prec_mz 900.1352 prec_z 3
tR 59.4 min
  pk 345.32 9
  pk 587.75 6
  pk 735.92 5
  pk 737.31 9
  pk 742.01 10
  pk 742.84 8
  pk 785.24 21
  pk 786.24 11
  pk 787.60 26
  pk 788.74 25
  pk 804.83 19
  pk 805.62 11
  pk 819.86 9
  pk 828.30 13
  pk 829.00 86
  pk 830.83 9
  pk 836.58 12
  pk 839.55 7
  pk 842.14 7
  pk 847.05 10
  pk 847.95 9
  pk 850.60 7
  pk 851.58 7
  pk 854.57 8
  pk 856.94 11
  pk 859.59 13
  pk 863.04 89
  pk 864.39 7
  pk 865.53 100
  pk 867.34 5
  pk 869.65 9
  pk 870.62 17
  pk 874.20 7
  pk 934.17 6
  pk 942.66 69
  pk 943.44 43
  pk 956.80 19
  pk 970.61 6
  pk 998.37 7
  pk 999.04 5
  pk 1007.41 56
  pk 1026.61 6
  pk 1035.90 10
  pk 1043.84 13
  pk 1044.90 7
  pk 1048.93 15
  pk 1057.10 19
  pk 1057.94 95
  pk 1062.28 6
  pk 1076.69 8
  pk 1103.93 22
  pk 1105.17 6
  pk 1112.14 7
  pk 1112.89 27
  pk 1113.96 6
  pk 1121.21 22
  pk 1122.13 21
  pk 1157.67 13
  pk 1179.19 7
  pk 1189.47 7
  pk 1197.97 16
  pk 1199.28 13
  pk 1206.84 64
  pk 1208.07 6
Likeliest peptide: IC(pam)GLQTKVESPQGLRDDTALNNVR - long shot
Observed mass: 2697.384 Da
Peak annotations: y7 = 787.60 | y14(2+) = 785.24 | y15(2+) = 828.30 | y17(2+) = 942.66 | y19(2+) = 1057.10 | y20(2+) = 1121.21 | b3 = 345.32 | b17(2+) = 956.80 | b18(2+) = 1007.41 | y20-H2O(2+) = 1112.14 | b9-NH3 = 1026.61

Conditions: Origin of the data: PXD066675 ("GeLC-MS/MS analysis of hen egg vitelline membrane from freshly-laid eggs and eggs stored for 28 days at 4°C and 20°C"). The sample was sourced from Gallus gallus. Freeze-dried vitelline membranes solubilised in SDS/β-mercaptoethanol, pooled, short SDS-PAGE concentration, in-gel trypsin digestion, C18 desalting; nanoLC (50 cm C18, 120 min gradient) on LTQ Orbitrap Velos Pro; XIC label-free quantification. Recorded for this sample: strain: Lohmann Tradition laying hens; material: egg vitelline membrane; time: 28 days storage; treatment: storage at 4 °C. Protein digestion was performed with trypsin. The mass spectrometer used for acquisition was LTQ Orbitrap Velos. Low-resolution MS/MS; allow 0.5 m/z on fragment masses.